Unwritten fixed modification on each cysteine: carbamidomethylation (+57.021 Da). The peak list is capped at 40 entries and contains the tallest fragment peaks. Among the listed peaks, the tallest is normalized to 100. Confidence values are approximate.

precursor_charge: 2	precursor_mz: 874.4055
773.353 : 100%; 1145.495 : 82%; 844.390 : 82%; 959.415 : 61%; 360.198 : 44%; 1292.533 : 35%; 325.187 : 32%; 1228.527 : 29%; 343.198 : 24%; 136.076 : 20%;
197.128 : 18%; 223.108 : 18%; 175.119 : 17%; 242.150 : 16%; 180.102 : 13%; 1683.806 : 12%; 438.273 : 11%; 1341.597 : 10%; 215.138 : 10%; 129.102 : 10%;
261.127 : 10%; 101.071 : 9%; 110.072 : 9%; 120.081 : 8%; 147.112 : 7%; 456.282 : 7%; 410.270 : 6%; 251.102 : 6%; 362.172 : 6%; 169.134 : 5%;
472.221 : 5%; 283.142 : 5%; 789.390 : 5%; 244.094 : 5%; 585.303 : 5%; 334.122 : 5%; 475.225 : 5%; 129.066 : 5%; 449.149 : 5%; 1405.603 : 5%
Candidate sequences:
1. GALTLM[+15.9949]WDAPSNDGGAR, 0.99
Mods: oxidation on M6
Molecular formula: C73H114N22O26S
Theoretical neutral mass: 1746.7995 Da
Precursor mass error: -1.8 ppm
Explained intensity: 82%
Backbone bonds with an ion: 11 of 16
Measured neutral mass: 1746.796 Da
Ion assignments: {"y1": 175.119, "y4": 360.198, "y5": 475.225, "y8": 773.353, "y9": 844.390, "y10": 959.415, "y11": 1145.495, "y12": 1292.533, "y13": 1405.603, "b2": 129.066, "b3": 242.150, "b4": 343.198, "b5": 456.282, "b7": 789.390, "y12-CH4SO": 1228.527, "b4-H2O": 325.187, "b5-H2O": 438.273, "b6-H2O": 585.303, "a2": 101.071, "internal LT-H2O": 197.128, "internal LT": 215.138, "internal LM[+15.9949]": 261.127, "internal M[+15.9949]W": 334.122, "internal TLM[+15.9949]": 362.172, "internal M[+15.9949]WD": 449.149}

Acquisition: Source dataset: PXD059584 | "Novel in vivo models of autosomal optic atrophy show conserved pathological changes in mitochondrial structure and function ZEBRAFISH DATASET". Taxon: Danio rerio. Recorded for this sample: material: larval heads. The protease used was trypsin. The data come from Q Exactive. Note that fragments of known charge are reported as if singly charged.